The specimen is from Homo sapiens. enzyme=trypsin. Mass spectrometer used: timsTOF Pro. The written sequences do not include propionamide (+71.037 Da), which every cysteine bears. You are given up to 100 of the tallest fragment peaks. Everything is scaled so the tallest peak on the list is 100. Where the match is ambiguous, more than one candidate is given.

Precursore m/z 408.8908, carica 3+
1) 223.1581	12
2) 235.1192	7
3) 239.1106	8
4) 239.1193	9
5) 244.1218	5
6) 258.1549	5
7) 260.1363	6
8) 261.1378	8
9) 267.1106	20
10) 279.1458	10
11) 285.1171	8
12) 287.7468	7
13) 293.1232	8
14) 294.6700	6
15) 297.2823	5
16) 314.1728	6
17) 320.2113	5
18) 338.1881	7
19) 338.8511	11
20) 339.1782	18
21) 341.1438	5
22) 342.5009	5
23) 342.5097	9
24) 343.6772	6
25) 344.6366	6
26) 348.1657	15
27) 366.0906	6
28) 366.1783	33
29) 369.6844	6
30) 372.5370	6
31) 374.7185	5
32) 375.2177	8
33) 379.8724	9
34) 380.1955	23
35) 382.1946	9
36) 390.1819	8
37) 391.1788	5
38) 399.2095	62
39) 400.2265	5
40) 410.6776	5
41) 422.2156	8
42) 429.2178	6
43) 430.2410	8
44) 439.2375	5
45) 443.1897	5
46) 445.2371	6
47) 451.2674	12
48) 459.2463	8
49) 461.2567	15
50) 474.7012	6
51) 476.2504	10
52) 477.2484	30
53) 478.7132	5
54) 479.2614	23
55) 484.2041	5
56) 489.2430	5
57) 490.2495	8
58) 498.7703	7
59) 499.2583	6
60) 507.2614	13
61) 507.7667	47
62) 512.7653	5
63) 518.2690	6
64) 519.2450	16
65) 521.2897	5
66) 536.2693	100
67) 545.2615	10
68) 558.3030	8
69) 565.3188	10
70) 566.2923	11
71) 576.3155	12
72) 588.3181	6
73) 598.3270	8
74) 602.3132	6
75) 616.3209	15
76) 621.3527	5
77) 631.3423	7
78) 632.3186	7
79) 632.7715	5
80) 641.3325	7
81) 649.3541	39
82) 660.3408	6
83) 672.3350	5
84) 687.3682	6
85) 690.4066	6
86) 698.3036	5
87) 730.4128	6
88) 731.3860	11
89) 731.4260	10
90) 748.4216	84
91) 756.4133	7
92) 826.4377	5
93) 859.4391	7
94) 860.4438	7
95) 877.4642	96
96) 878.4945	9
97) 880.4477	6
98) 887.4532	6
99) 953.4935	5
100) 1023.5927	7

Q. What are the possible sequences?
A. PIHEVIHSHR
Estimated confidence: 99%
Lower-ranked matches: nothing close

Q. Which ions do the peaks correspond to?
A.
267.1106 → internal-HE
320.2113 → a3
348.1657 → internal-HEV-H2O
366.1783 → internal-HEV
374.7185 → y6 2+
380.1955 → internal-IHE
399.2095 → y3
439.2375 → y7 2+
477.2484 → b4
479.2614 → internal-IHEV
499.2583 → y8-NH3 2+
507.7667 → y8 2+
519.2450 → y4-NH3
536.2693 → y4
558.3030 → b5-H2O
576.3155 → b5
631.3423 → y5-H2O
649.3541 → y5
730.4128 → y6-H2O
748.4216 → y6
860.4438 → y7-NH3
877.4642 → y7

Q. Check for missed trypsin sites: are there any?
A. The peptide contains none.

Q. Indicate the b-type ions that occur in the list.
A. b4 and b5.